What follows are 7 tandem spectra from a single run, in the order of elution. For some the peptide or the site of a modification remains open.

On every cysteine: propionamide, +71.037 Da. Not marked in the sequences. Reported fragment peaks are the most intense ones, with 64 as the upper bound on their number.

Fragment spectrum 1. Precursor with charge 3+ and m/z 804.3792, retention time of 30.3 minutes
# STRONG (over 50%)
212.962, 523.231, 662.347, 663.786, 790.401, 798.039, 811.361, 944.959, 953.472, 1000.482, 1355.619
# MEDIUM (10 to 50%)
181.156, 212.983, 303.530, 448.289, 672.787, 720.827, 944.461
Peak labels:
ion	m/z
y7	662.347
y8 +Q	790.401
y9 +Y	953.472
y12 +CDI	1355.619
y17 2+	944.461
b5	523.231
b12 2+	672.787
b12-H2O 2+	663.786
b13-NH3 2+	720.827
parent-H2O 3+	798.039
y17 2+ M+1	944.959
First choice: EAGHQGPLHQCDIYQSTQAGAK as its M+1 isotope
How sure: fairly high
Alternatives: n/a
Formula: C101H156N32O35S
Share of listed intensity explained: 64%

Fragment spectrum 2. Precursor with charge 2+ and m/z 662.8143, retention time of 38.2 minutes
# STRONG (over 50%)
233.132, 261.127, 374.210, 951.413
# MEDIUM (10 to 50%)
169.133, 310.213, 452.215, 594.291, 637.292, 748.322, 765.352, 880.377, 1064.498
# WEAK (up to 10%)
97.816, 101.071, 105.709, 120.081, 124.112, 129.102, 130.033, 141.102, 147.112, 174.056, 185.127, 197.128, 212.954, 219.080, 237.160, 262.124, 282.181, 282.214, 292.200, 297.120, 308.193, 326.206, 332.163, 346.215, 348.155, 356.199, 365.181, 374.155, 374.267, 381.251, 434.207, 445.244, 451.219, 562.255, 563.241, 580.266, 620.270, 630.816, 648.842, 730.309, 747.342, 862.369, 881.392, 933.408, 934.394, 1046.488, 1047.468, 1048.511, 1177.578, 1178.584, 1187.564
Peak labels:
ion	m/z
y1 +K	147.112
y2 +W(diox)	365.181
y3 +S	452.215
y4 +Q	580.266
y5 +G	637.292
y6 +Q	765.352
y7 +D	880.377
y8 +A	951.413
y9 +L	1064.498
y10 +L	1177.578
b2 +M(ox)L	261.127
b3 +L	374.210
b4 +A	445.244
y1-H2O	129.102
y2-NH3	348.155
y3-H2O	434.207
y4-H2O	562.255
y4-NH3	563.241
y5-NH3	620.270
y6-H2O	747.342
y6-NH3	748.322
y7-H2O	862.369
y8-H2O	933.408
y8-NH3	934.394
y9-H2O	1046.488
y9-NH3	1047.468
b2-CH4SO	197.128
b3-CH4SO	310.213
b3-H2O	356.199
b4-CH4SO	381.251
a2	233.132
a3	346.215
parent-CH4SO 2+	630.816
int LA	185.127
imm(Q)	101.071
y10 M+1	1178.584
First choice: M(ox)LLADQGQSW(diox)K
How sure: fairly high
Alternatives: n/a
Formula: C56H89N15O20S
Share of listed intensity explained: 81%

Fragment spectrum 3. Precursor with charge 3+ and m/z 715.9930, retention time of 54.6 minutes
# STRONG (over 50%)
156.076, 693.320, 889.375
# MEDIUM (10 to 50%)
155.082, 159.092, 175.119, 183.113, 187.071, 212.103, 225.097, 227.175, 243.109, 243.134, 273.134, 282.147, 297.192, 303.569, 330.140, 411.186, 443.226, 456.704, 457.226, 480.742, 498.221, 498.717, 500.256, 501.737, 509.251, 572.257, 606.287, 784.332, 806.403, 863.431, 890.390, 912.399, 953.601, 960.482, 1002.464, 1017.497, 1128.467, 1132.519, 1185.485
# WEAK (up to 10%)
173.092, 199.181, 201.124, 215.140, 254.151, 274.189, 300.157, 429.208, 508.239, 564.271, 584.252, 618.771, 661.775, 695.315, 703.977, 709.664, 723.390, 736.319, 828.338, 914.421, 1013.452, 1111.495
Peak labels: no ion series assigned
First choice: unassigned

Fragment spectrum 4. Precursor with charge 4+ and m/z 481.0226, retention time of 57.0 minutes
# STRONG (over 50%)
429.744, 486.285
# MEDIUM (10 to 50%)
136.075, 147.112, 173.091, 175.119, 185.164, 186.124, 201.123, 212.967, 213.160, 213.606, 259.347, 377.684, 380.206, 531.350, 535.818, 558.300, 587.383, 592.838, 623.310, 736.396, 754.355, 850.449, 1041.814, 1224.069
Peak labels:
ion	m/z
y1 +R	175.119
y6 2+	380.206
y7 2+ +V	429.744
y8 2+ +I	486.285
y9 2+ +V	535.818
y10 2+ +N	592.838
b6	623.310
b7 +L	736.396
b8 +N	850.449
int VI-CO	185.164
int VI	213.160
First choice: LLHDSGLNVIVLEARDR as its M+1 isotope
How sure: fairly high
Alternatives: n/a
Formula: C83H142N26O26
Share of listed intensity explained: 59%

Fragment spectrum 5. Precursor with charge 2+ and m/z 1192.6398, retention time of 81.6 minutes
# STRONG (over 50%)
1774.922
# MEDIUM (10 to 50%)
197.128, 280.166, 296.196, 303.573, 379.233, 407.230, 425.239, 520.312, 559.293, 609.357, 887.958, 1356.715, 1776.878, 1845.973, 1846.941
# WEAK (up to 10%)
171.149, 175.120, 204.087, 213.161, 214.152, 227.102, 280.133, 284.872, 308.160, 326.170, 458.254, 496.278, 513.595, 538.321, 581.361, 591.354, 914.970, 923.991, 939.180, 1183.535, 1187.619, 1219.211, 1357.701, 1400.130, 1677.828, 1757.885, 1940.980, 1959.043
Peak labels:
ion	m/z
y1 +R	175.120
y3 +PW	458.254
y4 +T	559.293
y12	1356.715
y15 +GTY	1677.828
y16 +P	1774.922
y16 2+	887.958
y17 +A	1845.973
y18 +L	1959.043
b2 +EP	227.102
b3 +V	326.170
b4 +V	425.239
b5 +L	538.321
b6 +A	609.357
y16-NH3	1757.885
y17-NH3 2+	914.970
b3-H2O	308.160
b4-H2O	407.230
b5-H2O	520.312
b6-H2O	591.354
a6	581.361
int PV	197.128
int VL	213.161
int PVV	296.196
First choice: EPVVLAPGTYGLSNALLETPWR as its M+1 isotope
How sure: fairly high
Alternatives: n/a
Formula: C110H171N27O32
Share of listed intensity explained: 69%

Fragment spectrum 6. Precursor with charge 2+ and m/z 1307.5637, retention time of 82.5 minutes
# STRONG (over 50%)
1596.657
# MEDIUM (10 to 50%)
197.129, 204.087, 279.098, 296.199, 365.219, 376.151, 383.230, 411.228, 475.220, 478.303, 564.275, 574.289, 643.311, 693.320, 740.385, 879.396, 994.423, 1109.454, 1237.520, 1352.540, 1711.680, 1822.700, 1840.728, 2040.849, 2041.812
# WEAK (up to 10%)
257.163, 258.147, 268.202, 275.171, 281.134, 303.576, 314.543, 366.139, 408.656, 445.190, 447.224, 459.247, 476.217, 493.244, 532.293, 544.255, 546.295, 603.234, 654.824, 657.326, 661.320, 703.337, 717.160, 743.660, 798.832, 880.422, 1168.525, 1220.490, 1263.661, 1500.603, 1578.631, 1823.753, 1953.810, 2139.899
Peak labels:
ion	m/z
y2 +QK	275.171
y3 +W(diox)	493.244
y4 +A	564.275
y5 +E	693.320
y6 +W	879.396
y7 +D	994.423
y8 +D	1109.454
y9 +Q	1237.520
y10 +D	1352.540
y12 +PF	1596.657
y12 2+	798.832
y13 +D	1711.680
y14 +E	1840.728
y15 +I	1953.810
y16 +S	2040.849
y17 +V	2139.899
y19 2+ +PV	1168.525
b2 +DY	279.098
b3 +P	376.151
b4 +V	475.220
b5 +V	574.289
b6 +S	661.320
y2-H2O	257.163
y2-NH3	258.147
y3-NH3	476.217
y9-NH3	1220.490
y12-H2O	1578.631
y14-H2O	1822.700
b6-H2O	643.311
a4	447.224
a5	546.295
int PV	197.129
int PVV	296.199
int PVVS	383.230
int SIED	445.190
First choice: DYPVVSIEDPFDQDDWEAW(diox)QK
How sure: fairly high
Alternatives: n/a
Formula: C118H160N26O42
Share of listed intensity explained: 75%

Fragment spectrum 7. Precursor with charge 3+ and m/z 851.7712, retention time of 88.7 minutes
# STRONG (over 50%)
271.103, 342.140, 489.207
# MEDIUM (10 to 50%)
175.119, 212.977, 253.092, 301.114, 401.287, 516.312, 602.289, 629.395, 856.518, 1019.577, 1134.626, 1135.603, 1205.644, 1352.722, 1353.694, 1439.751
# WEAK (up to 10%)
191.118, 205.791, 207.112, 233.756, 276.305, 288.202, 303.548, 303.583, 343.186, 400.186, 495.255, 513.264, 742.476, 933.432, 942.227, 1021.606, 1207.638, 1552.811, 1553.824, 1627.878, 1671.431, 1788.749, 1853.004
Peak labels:
ion	m/z
y1 +R	175.119
y2 +L	288.202
y3 +L	401.287
y4 +D	516.312
y5 +L	629.395
y6 +L	742.476
y7 +N	856.518
y8 +Y	1019.577
y9 +D	1134.626
y10 +A	1205.644
y11 +F	1352.722
y12 +S	1439.751
y13 +I	1552.811
b3 +(fo)-GGQ	271.103
b4 +A	342.140
b5 +F	489.207
b6 +I	602.289
b3-H2O	253.092
int GDQ	301.114
y13 M+1	1553.824
First choice: (fo)-GGQAFIVGDQISFADYNLLDLLR
How sure: fairly high
Alternatives: n/a
Formula: C116H177N29O36
Share of listed intensity explained: 79%

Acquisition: The biological material was derived from Bos taurus. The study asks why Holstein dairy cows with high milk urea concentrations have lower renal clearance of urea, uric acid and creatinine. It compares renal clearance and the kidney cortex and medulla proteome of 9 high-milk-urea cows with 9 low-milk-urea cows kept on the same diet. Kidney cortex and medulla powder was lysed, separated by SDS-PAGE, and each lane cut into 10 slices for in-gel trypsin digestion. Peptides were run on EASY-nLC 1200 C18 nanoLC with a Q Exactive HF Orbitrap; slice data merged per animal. Sample details: strain: German Holstein; material: kidney cortex and medulla; medium: total mixed ration, 15% crude protein. Digestion of the proteins employed trypsin. Instrument = Q Exactive HF.